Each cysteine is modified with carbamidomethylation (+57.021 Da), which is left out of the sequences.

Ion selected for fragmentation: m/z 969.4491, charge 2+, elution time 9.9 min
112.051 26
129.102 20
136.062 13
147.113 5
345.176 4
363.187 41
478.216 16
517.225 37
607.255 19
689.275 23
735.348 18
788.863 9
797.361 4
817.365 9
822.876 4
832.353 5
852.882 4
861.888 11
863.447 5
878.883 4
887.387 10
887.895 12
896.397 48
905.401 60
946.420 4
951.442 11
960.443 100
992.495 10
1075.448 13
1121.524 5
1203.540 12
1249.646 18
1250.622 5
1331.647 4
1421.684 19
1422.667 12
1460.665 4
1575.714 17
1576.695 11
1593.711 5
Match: KSEGDGDKEEKKEDSEK
Confidence: high, 99%
Formula: C77H128N22O36
Theoretical neutral mass: 1936.8862 Da
Protein: Serrate RNA effector molecule homolog (SRRT, Q9BXP5)
Protein positions: 327-343
Observed mass: 1936.884 Da
Identified fragments: 129.102 y1-H2O, 147.113 y1, 345.176 b3, 363.187 y3, 478.216 y4, 517.225 b5, 607.255 y5, 689.275 b7, 735.348 y6, 788.863 y14-NH3²⁺, 797.361 y14²⁺, 817.365 b8, 822.876 b15-H2O²⁺, 852.882 y15-H2O²⁺, 861.888 y15²⁺, 863.447 y7, 887.387 b16-H2O²⁺, 887.895 b16-NH3²⁺, 896.397 b16²⁺, 905.401 y16²⁺, 946.420 b9, 960.443 parent-H2O²⁺, 992.495 y8, 1075.448 b10, 1121.524 y9, 1203.540 b11, 1249.646 y10, 1331.647 b12, 1421.684 y12, 1460.665 b13, 1575.714 b14, 1576.695 y14-NH3, 1593.711 y14

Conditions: The sample was prepared from Homo sapiens. The sample: run type: fraction series; strain: HCCLM3; material: cells; health: hepatocellular carcinoma; method: Q Exactive, data-dependent LC-MS/MS. Spectra were acquired by HCD fragmentation.